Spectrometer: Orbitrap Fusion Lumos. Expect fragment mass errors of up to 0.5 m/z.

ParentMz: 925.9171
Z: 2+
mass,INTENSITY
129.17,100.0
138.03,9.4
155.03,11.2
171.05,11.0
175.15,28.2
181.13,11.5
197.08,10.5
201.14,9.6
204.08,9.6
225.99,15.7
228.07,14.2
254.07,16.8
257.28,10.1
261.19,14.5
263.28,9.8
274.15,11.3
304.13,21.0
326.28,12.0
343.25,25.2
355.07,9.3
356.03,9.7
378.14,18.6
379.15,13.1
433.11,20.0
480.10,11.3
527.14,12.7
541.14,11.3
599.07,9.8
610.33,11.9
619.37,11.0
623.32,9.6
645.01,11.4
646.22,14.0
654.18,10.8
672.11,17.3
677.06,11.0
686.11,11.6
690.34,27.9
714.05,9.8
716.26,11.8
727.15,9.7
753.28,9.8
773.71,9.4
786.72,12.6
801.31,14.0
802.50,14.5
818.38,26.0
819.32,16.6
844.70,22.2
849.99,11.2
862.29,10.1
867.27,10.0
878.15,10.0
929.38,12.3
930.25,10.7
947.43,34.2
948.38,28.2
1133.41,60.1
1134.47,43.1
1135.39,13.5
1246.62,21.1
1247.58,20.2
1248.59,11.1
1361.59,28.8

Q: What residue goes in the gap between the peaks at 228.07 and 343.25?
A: Subtraction gives 115.18, which matches the residue mass of aspartate (D) (115.03).

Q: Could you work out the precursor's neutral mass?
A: 1849.820 Da, from (m/z − 1.00728) × 2.

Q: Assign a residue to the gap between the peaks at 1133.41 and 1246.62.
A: Measured gap 113.21 versus residue mass 113.08: a match to leucine or isoleucine (L/I).

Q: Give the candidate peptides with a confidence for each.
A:
* VKDM(ox)DLWEQQEEER (99%)

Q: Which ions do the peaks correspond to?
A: y1 at 175.15 | y2 at 304.13 | y3 at 433.11 | y5 at 690.34 | y6 at 818.38 | y7 at 947.43 | y8 at 1133.41 | y9 at 1246.62 | y10 at 1361.59 | b2 at 228.07 | b3 at 343.25 | y6-NH3 at 801.31 | y7-H2O at 929.38 | y6+i at 819.32 | y8+i at 1134.47 | y9+i at 1247.58

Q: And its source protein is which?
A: Eukaryotic translation initiation factor 3 subunit A (Eif3a, P23116), residues 719 to 732.